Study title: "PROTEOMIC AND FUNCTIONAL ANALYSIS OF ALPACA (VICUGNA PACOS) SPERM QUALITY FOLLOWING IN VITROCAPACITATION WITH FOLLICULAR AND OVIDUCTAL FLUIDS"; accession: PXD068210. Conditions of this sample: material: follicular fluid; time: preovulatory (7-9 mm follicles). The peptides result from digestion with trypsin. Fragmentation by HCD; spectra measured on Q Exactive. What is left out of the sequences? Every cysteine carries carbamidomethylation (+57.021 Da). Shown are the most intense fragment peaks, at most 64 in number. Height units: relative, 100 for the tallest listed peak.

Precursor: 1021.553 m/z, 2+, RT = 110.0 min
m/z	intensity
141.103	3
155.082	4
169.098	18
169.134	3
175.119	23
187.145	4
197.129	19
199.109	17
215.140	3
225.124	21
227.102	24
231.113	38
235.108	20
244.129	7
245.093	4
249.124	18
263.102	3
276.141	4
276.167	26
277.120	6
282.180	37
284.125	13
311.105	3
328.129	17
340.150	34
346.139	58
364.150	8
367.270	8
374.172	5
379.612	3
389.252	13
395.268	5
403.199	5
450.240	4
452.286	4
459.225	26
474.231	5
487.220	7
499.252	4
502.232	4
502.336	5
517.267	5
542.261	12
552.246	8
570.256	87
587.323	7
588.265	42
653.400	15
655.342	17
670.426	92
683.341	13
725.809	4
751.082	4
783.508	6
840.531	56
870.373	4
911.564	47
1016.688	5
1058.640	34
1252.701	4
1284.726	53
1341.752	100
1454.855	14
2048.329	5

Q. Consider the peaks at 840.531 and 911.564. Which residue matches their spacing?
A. Subtraction gives 71.033, which matches the residue mass of alanine (A) (71.037).

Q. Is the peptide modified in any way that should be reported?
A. Yes. On the peptide: cyclisation to pyroglutamate on the N-terminus.

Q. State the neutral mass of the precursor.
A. 2041.091 Da, i.e. (m/z − 1.00728) × 2.

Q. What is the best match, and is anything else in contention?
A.
- (pyro)-QLDFTLGPEFAGLPALITR, probability 99%

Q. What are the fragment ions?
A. int. PA-28 141.103; int. GP 155.082; int. PA 169.098; y1 175.119; int. TL-28 187.145; a2 197.129; int. PE-28 199.109; int. TL 215.140; b2 225.124; int. PE 227.102; int. FT-18 231.113; int. DF-28 235.108; int. FT 249.124; int. DF 263.102; y2 276.167; int. EF 277.120; int. LPA 282.180; int. GPE 284.125; b3 340.150; int. DFT-18 346.139; int. DFT 364.150; int. PEF 374.172; y3 389.252; int. LPAL 395.268; a4 459.225; b4 487.220; int. PEFAG 502.232; y4 502.336; b5-18 570.256; b5 588.265; y6-17 653.400; y6 670.426; b6-18 683.341; y7 783.508; y8 840.531; y9 911.564; y10 1058.640; y12 1284.726; y13 1341.752; y14 1454.855

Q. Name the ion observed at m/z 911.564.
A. Ion y9 is the peak at m/z 911.564: the last 9 residues (AGLPALITR), charge 1+.

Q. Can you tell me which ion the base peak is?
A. m/z 1341.752 is assigned as y13, that is, the last 13 residues (GPEFAGLPALITR), charge 1+.

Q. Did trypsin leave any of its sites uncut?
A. Missed cleavages: none.

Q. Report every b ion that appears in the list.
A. b2, b3, b4 and b5.